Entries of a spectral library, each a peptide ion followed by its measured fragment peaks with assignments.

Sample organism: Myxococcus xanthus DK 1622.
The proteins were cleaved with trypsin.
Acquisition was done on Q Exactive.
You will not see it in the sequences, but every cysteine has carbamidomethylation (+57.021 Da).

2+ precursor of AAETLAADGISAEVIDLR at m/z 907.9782
143.0816 26 b2
175.1189 21 y1
200.1031 9
213.0869 15 internal ET-H2O
215.1390 12 internal TL
231.0965 9 internal ET
268.1654 9 internal TLA-H2O
272.1252 18 b3
284.1238 13 internal AET-H2O
286.1760 11 internal TLA
288.2029 100 y2
302.1337 10 internal AET
313.1866 10
326.1707 9
339.2026 14
355.1611 33 b4-H2O
373.1729 27 b4
397.2078 12
403.2299 15 y3
423.2235 9
440.2530 9
441.2330 10
458.2613 14 a5
468.2450 33 b5-H2O
486.2562 21 b5
516.3145 10 y4
539.2823 20 b6-H2O
557.2946 18 b6
615.3821 12 y5
744.4268 10 y6
815.4619 20 y7
902.4939 75 y8
1015.5780 15 y9
1072.5994 67 y10
1074.5631 9
1187.6274 67 y11
1258.6630 83 y12
1311.6628 9
1329.7007 92 y13
1442.7839 14 y14
Certainty: very strong, 99%

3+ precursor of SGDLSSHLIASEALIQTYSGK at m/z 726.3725
157.1337 16 internal IA-CO
175.1187 21
185.1282 17 internal IA
199.1806 19
201.1233 25 internal LS
204.1343 28 y2
217.0818 24 internal SE
229.1176 14 internal DL
242.1502 19 internal IQ
260.0875 36 b3
270.1089 17 internal ASE-H2O
286.1389 18 internal GDL
288.1186 26 internal ASE
291.1662 59 y3
385.2566 19
441.7378 17
454.2295 42 y4
555.2766 63 y5
590.2856 15 b12-H2O++
599.2899 13 b12++
634.8088 13 b13++
665.3251 20 y6-H2O
666.3077 52 y6-NH3
683.3347 78 y6
717.3881 13
739.4426 12
762.3901 15
796.4190 100 y7
797.3894 71
817.4616 12
909.5015 47 y8
910.4699 64 b9
980.5385 34 y9
981.5040 59 b10
1050.5223 21 b11-H2O
1068.5272 12 b11
1095.5745 12
1197.5861 24
1268.6132 63 b13
1381.6973 21 b14
Certainty: very strong, 99%